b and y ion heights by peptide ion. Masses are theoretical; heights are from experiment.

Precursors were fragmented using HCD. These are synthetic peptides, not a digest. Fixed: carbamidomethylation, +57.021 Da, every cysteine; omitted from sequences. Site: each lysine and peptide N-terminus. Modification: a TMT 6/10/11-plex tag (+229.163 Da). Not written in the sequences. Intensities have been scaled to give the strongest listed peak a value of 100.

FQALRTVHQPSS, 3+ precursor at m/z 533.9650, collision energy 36
106.050[1.00] [y1], 193.082[11.00] [y2], 290.135[45.00] [y3], 377.239[3.00] [b1], 423.263[5.00] [b5^2]
473.787[6.00] [b6^2], 505.297[3.00] [b2], 523.321[22.00] [b7^2], 576.334[4.00] [b3], 591.851[100.00] [b8^2]
655.880[56.01] [b9^2], 689.418[1.00] [b4], 1045.636[3.00] [b7], 1182.694[2.00] [b8]

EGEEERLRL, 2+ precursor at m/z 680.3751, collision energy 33
288.203[1.00] [y2], 359.213[9.00] [b1], 401.287[3.00] [y3], 480.235[2.00] [b6^2], 501.272[10.00] [y8^2]
545.277[7.00] [b3], 557.388[7.00] [y4], 614.828[100.00] [b8^2], 674.319[10.00] [b4], 686.431[7.00] [y5]
803.362[7.00] [b5], 815.473[3.00] [y6], 959.463[1.00] [b6], 1001.537[4.00] [y8], 1072.547[1.00] [b7]

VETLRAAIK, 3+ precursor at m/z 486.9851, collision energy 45
329.239[41.99] [b1], 376.276[100.00] [y1], 394.271[3.00] [y5^2], 414.761[17.00] [b5^2], 450.279[6.00] [b6^2]
450.813[4.00] [y6^2], 458.281[87.01] [b2], 485.798[7.00] [b7^2], 489.360[49.00] [y2], 501.337[12.00] [y7^2]
559.329[91.99] [b3], 565.858[9.00] [y8^2], 631.434[46.00] [y4], 672.413[27.00] [b4], 828.514[3.00] [b5]
899.551[5.00] [b6], 970.588[1.00] [b7]